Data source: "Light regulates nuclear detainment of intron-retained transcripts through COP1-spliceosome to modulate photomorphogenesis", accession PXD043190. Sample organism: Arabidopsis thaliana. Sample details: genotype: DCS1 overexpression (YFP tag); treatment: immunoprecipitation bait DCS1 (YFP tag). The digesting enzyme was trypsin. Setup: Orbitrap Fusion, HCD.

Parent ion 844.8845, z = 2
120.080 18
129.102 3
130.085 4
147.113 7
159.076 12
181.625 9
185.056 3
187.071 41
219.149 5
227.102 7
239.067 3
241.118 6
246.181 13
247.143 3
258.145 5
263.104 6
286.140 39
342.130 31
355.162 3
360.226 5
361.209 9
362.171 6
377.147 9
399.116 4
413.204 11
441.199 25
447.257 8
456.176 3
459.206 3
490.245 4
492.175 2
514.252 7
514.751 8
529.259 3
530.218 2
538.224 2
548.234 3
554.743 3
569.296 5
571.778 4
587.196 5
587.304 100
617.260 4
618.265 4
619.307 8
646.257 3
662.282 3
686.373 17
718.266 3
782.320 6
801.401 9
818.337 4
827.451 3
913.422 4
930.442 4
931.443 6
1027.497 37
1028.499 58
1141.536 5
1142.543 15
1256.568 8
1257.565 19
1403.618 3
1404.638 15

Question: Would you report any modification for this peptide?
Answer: No, there is none to report.

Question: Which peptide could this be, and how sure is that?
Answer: {"DAVFDNPEDVPEDVK": 0.99}

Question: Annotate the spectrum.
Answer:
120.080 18 immonium F
129.102 3 y1-H2O
130.085 4 y1-NH3
147.113 7 y1
159.076 12 a2
181.625 9 ?
185.056 3 ?
187.071 41 b2
219.149 5 internal VF-CO
227.102 7 internal PE
239.067 3 ?
241.118 6 ?
246.181 13 y2
247.143 3 internal VF
258.145 5 a3
263.104 6 internal FD
286.140 39 b3
342.130 31 internal PED
355.162 3 ?
360.226 5 ?
361.209 9 y3
362.171 6 internal VFD
377.147 9 internal FDN
399.116 4 ?
413.204 11 ?
441.199 25 internal PEDV
447.257 8 ?
456.176 3 internal DNPE
459.206 3 ?
490.245 4 y4
492.175 2 ?
514.252 7 y9++
514.751 8 y9++ isotope
529.259 3 ?
530.218 2 b5-H2O
538.224 2 ?
548.234 3 b5
554.743 3 ?
569.296 5 y5-H2O
571.778 4 ?
587.196 5 ?
587.304 100 y5
617.260 4 ?
618.265 4 ?
619.307 8 ?
646.257 3 ?
662.282 3 b6
686.373 17 y6
718.266 3 ?
782.320 6 ?
801.401 9 y7
818.337 4 ?
827.451 3 ?
913.422 4 y8-NH3
930.442 4 y8
931.443 6 ?
1027.497 37 y9
1028.499 58 ?
1141.536 5 y10
1142.543 15 ?
1256.568 8 y11
1257.565 19 ?
1403.618 3 y12
1404.638 15 ?

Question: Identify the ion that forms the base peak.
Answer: The peak at m/z 587.304 belongs to y5, i.e. the last 5 residues (PEDVK), charge 1+.

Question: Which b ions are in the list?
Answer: b2, b3, b5 and b6.